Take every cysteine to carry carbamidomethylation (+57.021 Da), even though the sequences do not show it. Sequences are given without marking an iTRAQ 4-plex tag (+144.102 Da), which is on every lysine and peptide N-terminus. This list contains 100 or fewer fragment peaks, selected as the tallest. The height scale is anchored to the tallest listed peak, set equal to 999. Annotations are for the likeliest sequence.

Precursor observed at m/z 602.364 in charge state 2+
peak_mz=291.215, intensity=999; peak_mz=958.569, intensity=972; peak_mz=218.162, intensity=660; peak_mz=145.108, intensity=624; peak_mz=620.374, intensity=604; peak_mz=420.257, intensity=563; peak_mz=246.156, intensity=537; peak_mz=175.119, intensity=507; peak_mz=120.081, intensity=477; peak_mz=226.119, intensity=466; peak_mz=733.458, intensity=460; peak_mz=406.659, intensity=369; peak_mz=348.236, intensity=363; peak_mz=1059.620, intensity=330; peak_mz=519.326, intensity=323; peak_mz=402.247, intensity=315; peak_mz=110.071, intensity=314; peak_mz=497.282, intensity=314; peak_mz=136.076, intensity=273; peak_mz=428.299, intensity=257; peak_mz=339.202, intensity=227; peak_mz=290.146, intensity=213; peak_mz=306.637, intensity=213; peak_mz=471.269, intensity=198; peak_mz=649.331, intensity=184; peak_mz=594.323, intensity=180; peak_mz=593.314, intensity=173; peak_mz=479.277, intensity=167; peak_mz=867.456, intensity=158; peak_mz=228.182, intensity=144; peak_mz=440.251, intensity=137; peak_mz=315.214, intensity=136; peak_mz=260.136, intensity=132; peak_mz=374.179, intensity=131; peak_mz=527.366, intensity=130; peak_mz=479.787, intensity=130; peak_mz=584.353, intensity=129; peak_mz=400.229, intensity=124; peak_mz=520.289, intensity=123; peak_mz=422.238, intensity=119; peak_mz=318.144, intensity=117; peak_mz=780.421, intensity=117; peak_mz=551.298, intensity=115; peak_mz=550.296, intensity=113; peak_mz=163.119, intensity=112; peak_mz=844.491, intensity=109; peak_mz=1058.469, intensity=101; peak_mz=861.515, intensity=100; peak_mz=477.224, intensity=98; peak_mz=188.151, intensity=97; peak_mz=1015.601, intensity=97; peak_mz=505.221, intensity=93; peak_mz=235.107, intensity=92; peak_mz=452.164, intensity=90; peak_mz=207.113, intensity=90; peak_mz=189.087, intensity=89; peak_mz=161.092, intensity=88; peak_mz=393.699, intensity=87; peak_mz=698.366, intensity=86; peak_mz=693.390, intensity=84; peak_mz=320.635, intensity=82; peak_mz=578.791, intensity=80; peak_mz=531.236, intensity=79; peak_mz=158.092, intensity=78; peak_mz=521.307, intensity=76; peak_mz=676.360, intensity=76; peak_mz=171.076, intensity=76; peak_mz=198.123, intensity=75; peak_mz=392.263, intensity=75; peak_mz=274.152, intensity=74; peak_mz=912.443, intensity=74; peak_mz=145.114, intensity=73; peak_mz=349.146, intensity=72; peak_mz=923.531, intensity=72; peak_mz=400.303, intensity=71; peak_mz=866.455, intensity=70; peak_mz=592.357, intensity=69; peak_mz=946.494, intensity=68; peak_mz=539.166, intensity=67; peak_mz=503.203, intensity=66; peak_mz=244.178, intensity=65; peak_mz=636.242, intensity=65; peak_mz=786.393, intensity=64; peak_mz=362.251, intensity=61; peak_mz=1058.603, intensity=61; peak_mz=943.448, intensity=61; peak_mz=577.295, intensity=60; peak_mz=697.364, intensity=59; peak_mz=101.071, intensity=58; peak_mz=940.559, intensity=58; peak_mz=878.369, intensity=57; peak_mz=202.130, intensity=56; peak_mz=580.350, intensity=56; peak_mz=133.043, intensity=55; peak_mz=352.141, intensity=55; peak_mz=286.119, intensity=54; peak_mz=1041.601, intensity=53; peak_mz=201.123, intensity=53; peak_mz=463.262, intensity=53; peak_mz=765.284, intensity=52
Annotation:
  101.07 immonium Q
  145.11 tag ion
  218.16 a1+
  246.16 b1+
  291.22 y1+
  315.21 a2+
  339.20 internal-PQL
  402.25 y2-H2O+
  420.26 y2+
  440.25 internal-PQLT
  471.27 b3+
  479.79 y7++
  519.33 y3+
  584.35 b4+
  620.37 y4+
  733.46 y5+
  844.49 y6-NH3+
  861.52 y6+
  940.56 y7-H2O+
  958.57 y7+
Likeliest peptide: TPQLTVEK
Certainty: near certain
Mods: only the fixed ones
Cleavages seen: 7 of 7
Precursor neutral mass: 1202.713 Da

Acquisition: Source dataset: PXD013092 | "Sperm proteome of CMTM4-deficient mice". Sample source (organism): Mus musculus. Sample conditions: material: sperm; itraq mix: Cmtm4 knockout and wild type. Proteins were digested with trypsin. Measurements were performed with Q Exactive as the instrument.